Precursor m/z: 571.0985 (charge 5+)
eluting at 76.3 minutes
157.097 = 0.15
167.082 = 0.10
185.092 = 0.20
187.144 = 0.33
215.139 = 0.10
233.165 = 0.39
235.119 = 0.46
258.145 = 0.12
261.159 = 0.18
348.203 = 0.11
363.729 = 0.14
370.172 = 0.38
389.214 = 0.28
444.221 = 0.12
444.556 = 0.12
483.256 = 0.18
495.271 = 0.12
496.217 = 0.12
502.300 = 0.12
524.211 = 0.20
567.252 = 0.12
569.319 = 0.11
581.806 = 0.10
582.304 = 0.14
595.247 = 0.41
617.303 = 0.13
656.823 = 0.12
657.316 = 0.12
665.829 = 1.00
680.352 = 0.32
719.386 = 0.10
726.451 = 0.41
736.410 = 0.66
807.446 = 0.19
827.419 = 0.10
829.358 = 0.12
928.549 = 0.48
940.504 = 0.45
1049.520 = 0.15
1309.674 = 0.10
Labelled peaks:
- internal PS-CO, 157.10
- internal PS-H2O, 167.08
- internal PS, 185.09
- a2, 233.17
- internal PH, 235.12
- y2-NH3, 258.15
- b2, 261.16
- internal PHL, 348.20
- internal GQPS, 370.17
- y3, 389.21
- y12(3+), 444.22
- y12(3+) isotope, 444.56
- internal PSANL, 483.26
- b4, 495.27
- y4, 502.30
- internal PSDSH, 524.21
- internal PSDSHA, 595.25
- y11(2+), 617.30
- y12-H2O(2+), 656.82
- y12-NH3(2+), 657.32
- y12(2+), 665.83
- internal PHLFGQ, 680.35
- y6-NH3, 719.39
- y6, 736.41
- y7, 807.45
- b8, 940.50
- b20-H2O(2+), 1049.52
- b12, 1309.67
Candidates:
#1 LFPHLFGQPSANLVPSDSHAPHINQK | 90%
Modified residues: none
Formula: C130H195N37O36
Precursor mass error: -0.1 ppm
Intensity explained: 75%
Bonds covered: 10 of 25
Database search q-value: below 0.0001
From protein: Pyrophosphate--fructose 6-phosphate 1-phosphotransferase subunit beta (PFP-BETA, A0A151SU15)
Taxon: Cajanus cajan
Stretches of unproven order: L1-F2, P3-H4, L5-Q8, P9-N12, L13-V14, S16-H19, P21-H22, N24-K26

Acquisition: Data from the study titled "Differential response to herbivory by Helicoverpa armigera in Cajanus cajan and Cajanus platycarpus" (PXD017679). The sample under study is from Cajanus cajan. The proteins had been digested by trypsin. The mass spectrometer used for acquisition was Q Exactive HF.